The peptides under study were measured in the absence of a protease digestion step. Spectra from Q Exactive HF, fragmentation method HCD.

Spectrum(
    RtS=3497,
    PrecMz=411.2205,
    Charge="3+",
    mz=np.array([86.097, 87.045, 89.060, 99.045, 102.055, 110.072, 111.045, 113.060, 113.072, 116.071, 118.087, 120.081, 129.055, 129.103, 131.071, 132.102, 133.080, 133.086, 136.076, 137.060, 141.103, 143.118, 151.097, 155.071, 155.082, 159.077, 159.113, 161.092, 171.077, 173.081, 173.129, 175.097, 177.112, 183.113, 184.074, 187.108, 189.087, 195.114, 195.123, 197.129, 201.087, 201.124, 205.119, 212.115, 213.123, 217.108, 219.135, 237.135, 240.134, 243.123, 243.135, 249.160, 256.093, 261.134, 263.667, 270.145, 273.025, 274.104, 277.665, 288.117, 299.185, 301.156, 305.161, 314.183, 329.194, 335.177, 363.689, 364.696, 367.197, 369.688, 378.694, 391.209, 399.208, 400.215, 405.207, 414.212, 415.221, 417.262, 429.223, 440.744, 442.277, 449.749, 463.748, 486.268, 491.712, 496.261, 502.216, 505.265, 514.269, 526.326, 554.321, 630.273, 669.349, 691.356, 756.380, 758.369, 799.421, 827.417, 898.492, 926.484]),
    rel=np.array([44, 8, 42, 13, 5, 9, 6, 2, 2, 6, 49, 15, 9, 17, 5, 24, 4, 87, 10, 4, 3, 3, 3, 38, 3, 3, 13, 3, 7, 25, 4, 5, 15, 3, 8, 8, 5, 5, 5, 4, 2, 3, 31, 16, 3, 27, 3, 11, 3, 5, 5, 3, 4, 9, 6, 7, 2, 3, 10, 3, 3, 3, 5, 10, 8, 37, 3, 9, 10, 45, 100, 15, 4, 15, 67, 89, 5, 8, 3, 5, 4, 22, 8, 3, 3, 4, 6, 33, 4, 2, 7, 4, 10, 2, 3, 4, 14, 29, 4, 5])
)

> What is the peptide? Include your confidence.
RLFHDSAVTSV
Match confidence: almost certain, 99%

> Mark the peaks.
[(118.087, "y1+"), (205.119, "y2+"), (417.262, "b3+"), (554.321, "b4+"), (277.665, "b4++"), (669.349, "b5+"), (335.177, "b5++"), (756.380, "b6+"), (378.694, "b6++"), (827.417, "b7+"), (414.212, "b7++"), (926.484, "b8+"), (463.748, "b8++"), (514.269, "b9++"), (187.108, "y2-H2O+"), (369.688, "b6-H2O++"), (405.207, "b7-H2O++"), (505.265, "b9-H2O++"), (526.326, "a4+"), (799.421, "a7+"), (898.492, "a8+"), (159.077, "internal SA"), (161.092, "internal TS-CO"), (171.077, "internal TS-H2O"), (173.129, "internal VT-CO"), (183.113, "internal VT-H2O"), (189.087, "internal TS"), (201.124, "internal VT"), (256.093, "internal DSA-H2O"), (274.104, "internal DSA"), (86.097, "immonium L/I"), (110.072, "immonium H"), (120.081, "immonium F")]

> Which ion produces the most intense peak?
The ion observed at m/z 378.694 is b6++. It represents the first 6 residues (RLFHDS), charge 2+.

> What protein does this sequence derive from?
DDB1- and CUL4-associated factor 4 (DCAF4, Q8WV16), residues 366 to 376; the same sequence is also encoded elsewhere (other genes: 1).

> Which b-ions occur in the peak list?
b3, b4, b5, b6, b7, b8 and b9.

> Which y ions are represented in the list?
y1 and y2.